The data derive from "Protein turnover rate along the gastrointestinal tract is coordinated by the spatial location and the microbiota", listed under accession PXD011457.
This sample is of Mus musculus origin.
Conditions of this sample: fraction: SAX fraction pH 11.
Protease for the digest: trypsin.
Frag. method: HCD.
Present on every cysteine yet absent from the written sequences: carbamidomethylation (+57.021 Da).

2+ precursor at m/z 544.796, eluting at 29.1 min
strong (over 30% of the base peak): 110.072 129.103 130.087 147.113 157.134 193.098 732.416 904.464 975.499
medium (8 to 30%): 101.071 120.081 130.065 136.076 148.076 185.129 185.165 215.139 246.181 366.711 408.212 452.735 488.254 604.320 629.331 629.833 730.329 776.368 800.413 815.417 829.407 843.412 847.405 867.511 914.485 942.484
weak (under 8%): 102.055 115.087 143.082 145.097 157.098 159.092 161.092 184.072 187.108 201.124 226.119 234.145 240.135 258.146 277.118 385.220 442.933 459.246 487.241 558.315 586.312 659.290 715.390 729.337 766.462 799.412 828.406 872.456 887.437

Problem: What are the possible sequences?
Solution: LAGDSRGWVK
ID confidence: 99%

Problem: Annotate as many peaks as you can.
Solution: 147.113 y(1) | 129.103 y(1)-H2O | 130.087 y(1)-NH3 | 157.134 a(2) | 904.464 y(8) | 732.416 y(6) | 975.499 y(9) | 185.129 b(2) | 914.485 a(9) | 843.412 b(8) | 815.417 a(8) | 488.254 y(9)^2 | 366.711 y(6)^2 | 246.181 y(2) | 942.484 b(9) | 452.735 y(8)^2 | 715.390 y(6)-NH3 | 159.092 W immonium | 487.241 int SRGW | 887.437 y(8)-NH3

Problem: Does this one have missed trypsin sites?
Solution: No cut occurred after R6, so the count is 1.

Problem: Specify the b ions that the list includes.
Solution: b2, b8 and b9.

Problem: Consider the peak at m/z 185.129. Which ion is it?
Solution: m/z: 185.129 | Ion: b(2) | Description: the first 2 residues (LA), charge 1+